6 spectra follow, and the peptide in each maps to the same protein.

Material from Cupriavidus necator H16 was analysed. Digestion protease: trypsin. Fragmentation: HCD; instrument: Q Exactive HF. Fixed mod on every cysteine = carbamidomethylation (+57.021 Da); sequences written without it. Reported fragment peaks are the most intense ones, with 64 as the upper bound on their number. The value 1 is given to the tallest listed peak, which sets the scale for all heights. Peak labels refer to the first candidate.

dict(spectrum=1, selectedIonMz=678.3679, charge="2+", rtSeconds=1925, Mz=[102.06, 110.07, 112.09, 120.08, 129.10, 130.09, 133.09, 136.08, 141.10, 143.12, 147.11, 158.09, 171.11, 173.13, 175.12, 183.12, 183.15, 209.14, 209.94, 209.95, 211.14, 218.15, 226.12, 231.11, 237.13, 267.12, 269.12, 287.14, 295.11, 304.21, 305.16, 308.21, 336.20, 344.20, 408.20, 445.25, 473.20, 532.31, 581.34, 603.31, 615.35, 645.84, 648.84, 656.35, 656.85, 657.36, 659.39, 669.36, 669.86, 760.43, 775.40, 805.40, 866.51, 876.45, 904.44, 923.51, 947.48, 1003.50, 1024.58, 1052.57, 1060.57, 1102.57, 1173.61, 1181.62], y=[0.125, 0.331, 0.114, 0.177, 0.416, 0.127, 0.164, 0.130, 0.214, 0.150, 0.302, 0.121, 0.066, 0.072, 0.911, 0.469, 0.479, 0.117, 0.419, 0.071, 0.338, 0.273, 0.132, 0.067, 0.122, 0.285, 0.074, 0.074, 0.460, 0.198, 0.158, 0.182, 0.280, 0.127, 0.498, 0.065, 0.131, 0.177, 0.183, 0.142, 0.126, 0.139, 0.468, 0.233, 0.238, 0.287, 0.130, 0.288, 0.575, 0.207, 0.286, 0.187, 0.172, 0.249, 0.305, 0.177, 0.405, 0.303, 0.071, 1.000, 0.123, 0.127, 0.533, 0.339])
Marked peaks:
1052.57  b10
175.12  y1
669.86  p-NH3²⁺
1173.61  y11
183.12  b1
1181.62  b11
904.44  y8
1003.50  y9
669.36  p-H2O²⁺
775.40  y7
336.20  b3-NH3
581.34  b5
866.51  b8
603.31  y5
473.20  y4-NH3
1102.57  y10
102.06  imm E
237.13  b2-NH3
158.09  y1-NH3
112.09  imm R-NH3
287.14  y2-NH3
1024.58  a10
Assignment: [+26.0157]-RAVVEATLGEER (confidence 0.85)

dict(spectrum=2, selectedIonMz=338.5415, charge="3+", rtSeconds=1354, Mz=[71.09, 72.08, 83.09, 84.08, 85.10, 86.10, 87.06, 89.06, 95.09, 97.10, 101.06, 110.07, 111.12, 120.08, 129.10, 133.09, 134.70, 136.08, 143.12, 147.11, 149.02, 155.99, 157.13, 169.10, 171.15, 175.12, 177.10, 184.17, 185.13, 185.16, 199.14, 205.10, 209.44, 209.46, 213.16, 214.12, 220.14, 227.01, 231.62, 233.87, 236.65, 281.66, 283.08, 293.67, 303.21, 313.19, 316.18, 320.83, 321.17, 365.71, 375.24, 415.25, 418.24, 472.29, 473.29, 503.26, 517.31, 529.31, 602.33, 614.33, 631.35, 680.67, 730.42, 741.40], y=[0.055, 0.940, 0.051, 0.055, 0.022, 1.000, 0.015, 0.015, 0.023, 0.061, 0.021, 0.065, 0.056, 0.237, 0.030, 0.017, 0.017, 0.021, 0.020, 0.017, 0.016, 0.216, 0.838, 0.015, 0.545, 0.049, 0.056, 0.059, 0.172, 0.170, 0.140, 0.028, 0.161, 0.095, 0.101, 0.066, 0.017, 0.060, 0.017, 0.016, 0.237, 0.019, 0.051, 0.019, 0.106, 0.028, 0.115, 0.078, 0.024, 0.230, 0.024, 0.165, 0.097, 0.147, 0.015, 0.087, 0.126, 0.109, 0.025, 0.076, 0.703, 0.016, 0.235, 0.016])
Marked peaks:
86.10  imm L/I
72.08  imm V
157.13  a2
631.35  y5
171.15  VV-CO internal
730.42  y6
365.71  y6²⁺
185.13  b2
185.16  LV-CO internal
415.25  y7²⁺
199.14  VV internal
517.31  y4
316.18  y5²⁺
303.21  y2
213.16  LV internal
418.24  y3
614.33  y5-NH3
214.12  VN internal
84.08  imm K-NH3
129.10  y1-H2O
313.19  VVN internal
147.11  y1
87.06  imm N
Assignment: ALVVNVDRK (confidence 0.99)

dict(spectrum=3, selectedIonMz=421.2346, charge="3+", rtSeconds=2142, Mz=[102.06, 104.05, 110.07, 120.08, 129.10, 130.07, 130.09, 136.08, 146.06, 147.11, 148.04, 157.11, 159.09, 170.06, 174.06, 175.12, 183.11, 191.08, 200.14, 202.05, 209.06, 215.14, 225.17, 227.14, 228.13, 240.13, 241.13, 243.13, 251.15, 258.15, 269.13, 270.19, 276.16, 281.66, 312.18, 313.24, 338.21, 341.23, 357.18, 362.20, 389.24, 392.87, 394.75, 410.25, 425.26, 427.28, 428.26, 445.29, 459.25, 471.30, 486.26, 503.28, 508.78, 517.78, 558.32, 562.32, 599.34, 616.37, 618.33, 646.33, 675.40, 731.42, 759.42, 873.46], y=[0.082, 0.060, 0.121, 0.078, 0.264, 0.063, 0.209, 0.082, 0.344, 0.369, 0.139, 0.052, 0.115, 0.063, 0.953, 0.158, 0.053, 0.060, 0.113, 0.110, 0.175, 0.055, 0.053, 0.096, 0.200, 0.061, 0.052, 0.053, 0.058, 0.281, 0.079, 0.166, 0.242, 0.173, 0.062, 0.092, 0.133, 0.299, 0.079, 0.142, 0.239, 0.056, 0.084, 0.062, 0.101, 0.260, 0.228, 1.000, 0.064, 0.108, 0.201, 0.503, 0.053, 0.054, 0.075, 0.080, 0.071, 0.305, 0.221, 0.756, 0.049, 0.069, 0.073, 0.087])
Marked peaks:
646.33  b5
503.28  y4
147.11  y1
616.37  y5
341.23  b3
258.15  y2-H2O
129.10  y1-H2O
276.16  y2
389.24  y3
428.26  b4
618.33  a5
130.09  y1-NH3
486.26  y4-NH3
270.19  b2
159.09  imm W
313.24  a3
873.46  b7
102.06  imm E
357.18  NLE internal
759.42  b6
599.34  y5-NH3
731.42  a6
410.25  b4-H2O
Assignment: RLASW[+31.9898]LNLEK (confidence 0.90)

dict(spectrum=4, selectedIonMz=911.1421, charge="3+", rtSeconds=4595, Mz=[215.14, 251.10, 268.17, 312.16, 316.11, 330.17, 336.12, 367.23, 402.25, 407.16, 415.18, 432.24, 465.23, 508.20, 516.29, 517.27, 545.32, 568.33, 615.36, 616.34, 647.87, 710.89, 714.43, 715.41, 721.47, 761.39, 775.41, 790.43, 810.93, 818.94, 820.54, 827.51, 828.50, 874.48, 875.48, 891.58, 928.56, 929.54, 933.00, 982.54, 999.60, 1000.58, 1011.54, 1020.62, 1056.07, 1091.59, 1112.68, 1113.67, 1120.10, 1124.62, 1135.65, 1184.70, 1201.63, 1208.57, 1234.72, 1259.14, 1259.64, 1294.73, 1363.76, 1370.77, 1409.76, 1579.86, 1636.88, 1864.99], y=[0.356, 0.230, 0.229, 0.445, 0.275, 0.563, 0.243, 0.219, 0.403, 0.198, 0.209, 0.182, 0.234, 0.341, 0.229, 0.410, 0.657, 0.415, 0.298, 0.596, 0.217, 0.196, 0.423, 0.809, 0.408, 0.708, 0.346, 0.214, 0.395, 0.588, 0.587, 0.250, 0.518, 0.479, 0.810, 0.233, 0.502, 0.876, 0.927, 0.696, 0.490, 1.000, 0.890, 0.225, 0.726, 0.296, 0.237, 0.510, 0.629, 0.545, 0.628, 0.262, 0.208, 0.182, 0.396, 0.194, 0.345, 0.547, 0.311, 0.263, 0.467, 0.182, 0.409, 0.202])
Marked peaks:
933.00  y17²⁺
1011.54  y8
875.48  y16²⁺
1056.07  y19²⁺
761.39  y6
982.54  y18²⁺
545.32  y4
1120.10  y21²⁺
818.94  y15²⁺
330.17  b3
1294.73  y11
1124.62  y9
874.48  y7
1409.76  y12
312.16  b3-H2O
1636.88  y15
215.14  b2
1259.64  y23²⁺ isotope
1091.59  y20²⁺
336.12  DYG internal
647.87  y11²⁺
790.43  y14²⁺
1201.63  y22²⁺
1864.99  y17
407.16  DYGA internal
1259.14  y23²⁺
432.24  y3
1579.86  y14
Assignment: ITDYGAFVDLGGIDGLLHITDLAWR (confidence 0.99)

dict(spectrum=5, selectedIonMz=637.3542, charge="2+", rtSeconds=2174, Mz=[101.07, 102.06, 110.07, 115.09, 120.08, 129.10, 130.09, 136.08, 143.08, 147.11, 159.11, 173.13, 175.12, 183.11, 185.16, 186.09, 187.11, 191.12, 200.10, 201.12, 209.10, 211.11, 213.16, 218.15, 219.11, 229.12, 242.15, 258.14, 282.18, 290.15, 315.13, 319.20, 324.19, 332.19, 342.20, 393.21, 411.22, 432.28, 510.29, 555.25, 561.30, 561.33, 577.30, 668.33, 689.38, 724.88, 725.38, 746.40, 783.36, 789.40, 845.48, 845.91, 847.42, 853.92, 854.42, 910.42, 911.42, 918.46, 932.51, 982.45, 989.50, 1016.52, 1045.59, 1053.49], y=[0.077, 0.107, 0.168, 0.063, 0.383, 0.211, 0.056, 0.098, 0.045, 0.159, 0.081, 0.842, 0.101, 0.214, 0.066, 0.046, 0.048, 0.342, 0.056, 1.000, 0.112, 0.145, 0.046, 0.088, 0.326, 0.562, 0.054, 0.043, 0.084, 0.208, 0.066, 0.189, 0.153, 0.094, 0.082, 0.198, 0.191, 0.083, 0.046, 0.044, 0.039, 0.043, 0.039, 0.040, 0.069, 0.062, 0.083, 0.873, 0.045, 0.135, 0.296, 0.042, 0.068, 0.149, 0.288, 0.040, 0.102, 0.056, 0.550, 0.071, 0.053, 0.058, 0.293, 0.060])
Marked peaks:
201.12  a2
746.40  y7
229.12  b2
932.51  y9
845.48  y8
1045.59  y10
129.10  y1-H2O
411.22  b4-H2O
319.20  y3
147.11  y1
324.19  b3-H2O
211.11  b2-H2O
102.06  a1
218.15  y2
432.28  y4
342.20  b3
159.11  SV-CO internal
101.07  imm Q
689.38  y6
185.16  VL-CO internal
315.13  GQE internal
130.09  y1-NH3
187.11  SV internal
186.09  GQ internal
213.16  VL internal
510.29  b5-H2O
561.33  y5
Assignment: EVLSVGQEITAK (confidence 0.99)

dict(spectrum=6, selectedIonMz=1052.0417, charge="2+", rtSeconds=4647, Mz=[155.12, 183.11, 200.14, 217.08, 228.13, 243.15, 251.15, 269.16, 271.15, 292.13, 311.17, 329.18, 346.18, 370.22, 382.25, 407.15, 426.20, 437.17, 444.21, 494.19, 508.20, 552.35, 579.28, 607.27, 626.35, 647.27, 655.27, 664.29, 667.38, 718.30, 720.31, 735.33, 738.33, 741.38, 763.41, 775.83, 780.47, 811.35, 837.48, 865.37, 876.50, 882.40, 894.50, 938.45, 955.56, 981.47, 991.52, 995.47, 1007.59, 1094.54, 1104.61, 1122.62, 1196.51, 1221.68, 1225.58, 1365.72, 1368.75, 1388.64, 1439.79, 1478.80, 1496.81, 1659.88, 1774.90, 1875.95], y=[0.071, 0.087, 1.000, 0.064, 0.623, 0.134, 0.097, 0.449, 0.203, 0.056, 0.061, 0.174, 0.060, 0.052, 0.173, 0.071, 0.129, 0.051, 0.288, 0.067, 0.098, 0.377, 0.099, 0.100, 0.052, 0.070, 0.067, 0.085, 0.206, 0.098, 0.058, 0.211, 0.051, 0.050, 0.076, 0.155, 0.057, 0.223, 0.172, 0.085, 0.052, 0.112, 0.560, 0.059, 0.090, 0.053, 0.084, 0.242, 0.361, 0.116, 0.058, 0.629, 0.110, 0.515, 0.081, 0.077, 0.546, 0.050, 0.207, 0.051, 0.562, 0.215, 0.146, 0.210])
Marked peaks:
200.14  a2
1122.62  y11
228.13  b2
1496.81  y15
894.50  y9
1368.75  y13
1221.68  y12
269.16  y2
552.35  y5
1007.59  y10
444.21  b4
1659.88  y16
735.33  b7
1875.95  y18
1439.79  y14
667.38  y6
329.18  b3
382.25  y3
837.48  y8
1774.90  y17
426.20  b4-H2O
882.40  b8
607.27  b5
579.28  a5
718.30  b7-NH3
251.15  y2-H2O
865.37  b8-NH3
664.29  b6
407.15  DYGA internal
647.27  b6-NH3
217.08  TD internal
311.17  b3-H2O
1104.61  y11-H2O
780.47  y7
292.13  YGA internal
981.47  b9
876.50  y9-H2O
437.17  TDYG internal
1478.80  y15-H2O
Assignment: NITDYGAFVDLGGIDGLLHI (confidence 0.99)

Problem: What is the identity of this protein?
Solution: 30S ribosomal protein S1 (rpsA, Q0KDH6).

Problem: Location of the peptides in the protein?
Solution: RLASWLNLEK (96-105), RAVVEATLGEER (176-187), NITDYGAFVDLGGIDGLLHI (206-225), ITDYGAFVDLGGIDGLLHITDLAWR (207-231), EVLSVGQEITAK (238-249), ALVVNVDRK (508-516).

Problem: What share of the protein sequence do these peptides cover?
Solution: In residues: 69 of 564, or 12%.